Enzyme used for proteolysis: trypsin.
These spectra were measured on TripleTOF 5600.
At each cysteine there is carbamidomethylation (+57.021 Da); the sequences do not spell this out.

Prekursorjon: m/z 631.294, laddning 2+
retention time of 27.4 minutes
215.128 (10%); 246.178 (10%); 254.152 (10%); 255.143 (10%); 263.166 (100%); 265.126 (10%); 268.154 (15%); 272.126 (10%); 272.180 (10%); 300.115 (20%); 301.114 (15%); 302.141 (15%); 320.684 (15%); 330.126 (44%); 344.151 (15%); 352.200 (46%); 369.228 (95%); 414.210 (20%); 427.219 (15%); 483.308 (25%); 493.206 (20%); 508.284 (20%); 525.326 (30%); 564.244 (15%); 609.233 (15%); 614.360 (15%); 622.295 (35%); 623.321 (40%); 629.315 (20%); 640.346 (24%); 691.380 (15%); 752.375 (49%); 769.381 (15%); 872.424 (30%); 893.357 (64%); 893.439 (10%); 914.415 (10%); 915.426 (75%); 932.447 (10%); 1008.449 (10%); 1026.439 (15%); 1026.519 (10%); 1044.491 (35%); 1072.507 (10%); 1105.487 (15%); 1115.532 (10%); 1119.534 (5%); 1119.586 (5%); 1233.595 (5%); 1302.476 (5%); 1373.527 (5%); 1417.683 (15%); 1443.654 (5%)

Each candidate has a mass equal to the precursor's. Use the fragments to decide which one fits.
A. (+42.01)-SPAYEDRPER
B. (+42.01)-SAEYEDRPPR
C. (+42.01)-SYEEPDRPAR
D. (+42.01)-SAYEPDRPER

Best fit: B
The number of matched b and y ions is 0 for A, 8 for B, 0 for C and 1 for D.

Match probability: 99%
Ion assignments: 255.14 = y2-NH3; 320.68 = y5++; 330.13 = b3; 352.20 = y3-NH3; 369.23 = y3; 525.33 = y4; 622.30 = precursor-H2O++; 623.32 = y5-NH3; 640.35 = y5; 752.38 = y6-NH3; 769.38 = y6; 893.36 = b7; 915.43 = y7-NH3; 932.45 = y7; 1044.49 = y8-NH3; 1115.53 = y9-NH3